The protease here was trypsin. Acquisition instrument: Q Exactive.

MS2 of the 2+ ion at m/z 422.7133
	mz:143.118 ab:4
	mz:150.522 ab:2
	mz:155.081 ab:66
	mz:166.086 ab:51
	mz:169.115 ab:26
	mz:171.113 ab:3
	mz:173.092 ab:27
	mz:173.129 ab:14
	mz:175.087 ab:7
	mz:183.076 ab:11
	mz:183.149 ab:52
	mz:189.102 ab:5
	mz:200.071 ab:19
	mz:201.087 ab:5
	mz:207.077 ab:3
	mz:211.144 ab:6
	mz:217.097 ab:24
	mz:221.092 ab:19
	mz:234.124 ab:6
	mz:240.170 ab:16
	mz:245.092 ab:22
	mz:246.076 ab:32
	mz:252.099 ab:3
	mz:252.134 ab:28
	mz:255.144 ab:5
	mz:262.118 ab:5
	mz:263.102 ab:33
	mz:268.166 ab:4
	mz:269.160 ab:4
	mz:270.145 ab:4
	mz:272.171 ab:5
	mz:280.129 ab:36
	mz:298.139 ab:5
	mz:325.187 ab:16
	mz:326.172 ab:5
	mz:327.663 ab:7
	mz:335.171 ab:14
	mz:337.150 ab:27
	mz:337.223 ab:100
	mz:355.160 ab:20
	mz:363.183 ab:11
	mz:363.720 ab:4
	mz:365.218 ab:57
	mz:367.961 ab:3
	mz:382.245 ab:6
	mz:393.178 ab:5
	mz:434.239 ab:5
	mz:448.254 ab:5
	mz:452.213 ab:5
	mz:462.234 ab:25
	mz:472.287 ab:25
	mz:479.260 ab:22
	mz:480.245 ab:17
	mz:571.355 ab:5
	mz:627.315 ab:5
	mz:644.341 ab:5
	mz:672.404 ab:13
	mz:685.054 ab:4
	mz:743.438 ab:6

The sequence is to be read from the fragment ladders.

The precursor, m/z 422.7133 with charge state 2+, has neutral mass 843.412 Da.

y ladder (C-terminus first), start = water + proton (19.018):
y1 166.086: +147.068 = F
y2 280.129: +114.043 = N
y ion 644.341: +364.212 = a gap (residues unknown)
Remaining mass between the last y ion and MH+: 200.08 = possibly A + E

The b series is read from the N-terminus and starts from a proton (1.007):
b2 201.087: +200.080 = possibly A + E
b3 298.139: +97.052 = P
b4 355.160: +57.021 = G
b5 452.213: +97.053 = P
Step from the last b ion to MH+ less water: 374.20 = a gap (residues unknown)

From b 452.213, y 280.129 and the neutral mass: 113.08 = L/I

The steps fix <gap 200.080>PGPLNF, where a mass stands for residues that they leave open. L stands for leucine or isoleucine, which have the same mass.

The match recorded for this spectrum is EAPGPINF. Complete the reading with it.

EA weighs 200.080, for the gap of 200.080.
The peptide's calculated mass is 843.413 Da.

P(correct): 99%
Peaks accounted for:
166.086,y1
280.129,y2
644.341,y6
201.087,b2
298.139,b3
355.160,b4
452.213,b5
262.118,y2-H2O
263.102,y2-NH3
627.315,y6-NH3
183.076,b2-H2O
337.150,b4-H2O
173.092,a2
270.145,a3
252.134,internal PGP
268.166,internal GPI
325.187,internal PIN
365.218,internal PGPI
479.260,internal PGPIN